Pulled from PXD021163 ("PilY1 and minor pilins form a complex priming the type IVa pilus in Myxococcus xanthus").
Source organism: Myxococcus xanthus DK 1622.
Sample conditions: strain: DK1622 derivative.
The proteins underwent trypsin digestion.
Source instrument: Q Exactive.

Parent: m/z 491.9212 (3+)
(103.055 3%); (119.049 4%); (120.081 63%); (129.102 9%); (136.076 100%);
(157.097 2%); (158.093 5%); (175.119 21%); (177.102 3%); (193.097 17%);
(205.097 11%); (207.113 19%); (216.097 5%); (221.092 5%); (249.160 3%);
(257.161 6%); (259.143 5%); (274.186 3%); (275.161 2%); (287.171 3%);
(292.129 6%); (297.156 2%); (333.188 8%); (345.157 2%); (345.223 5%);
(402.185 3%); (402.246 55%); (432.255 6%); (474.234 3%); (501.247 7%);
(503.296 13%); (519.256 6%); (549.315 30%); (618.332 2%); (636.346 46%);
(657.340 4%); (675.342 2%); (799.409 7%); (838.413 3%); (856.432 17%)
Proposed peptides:
1) FGVSAGVGYSFGAVR	confident, 99%
Modifications: none; Formula: C68H100N18O19; Precursor error: +0.4 ppm; Protein: Outer membrane protein P1 (MXAN_7040, Q1CWS0); Location: 344-358; Precursor neutral mass: 1472.742 Da; Residues the ladder does not order: F1-G2, V3-G6
Peak assignments:
120.081  Imm-F
129.102  int(GV-CO)
136.076  Imm-Y
157.097  int(GV)
158.093  y1-NH3+
175.119  y1+
177.102  a2+
193.097  int(GY-CO)
205.097  b2+
216.097  int(SAG)
221.092  int(GY)
257.161  y2-NH3+
274.186  y2+
275.161  y5++
345.223  y3+
402.246  y4+
501.247  b6-H2O+
519.256  b6+
549.315  y5+
636.346  y6+
657.340  b8-H2O+
675.342  b8+
799.409  y7+
838.413  b9+
856.432  y8+
Apparently also in the isolation window: GAYYLADTLAVSAR, 3+, precursor 490.92. Ions: b3+ 292.129, y3+ 333.188, y4+ 432.255, y5+ 503.296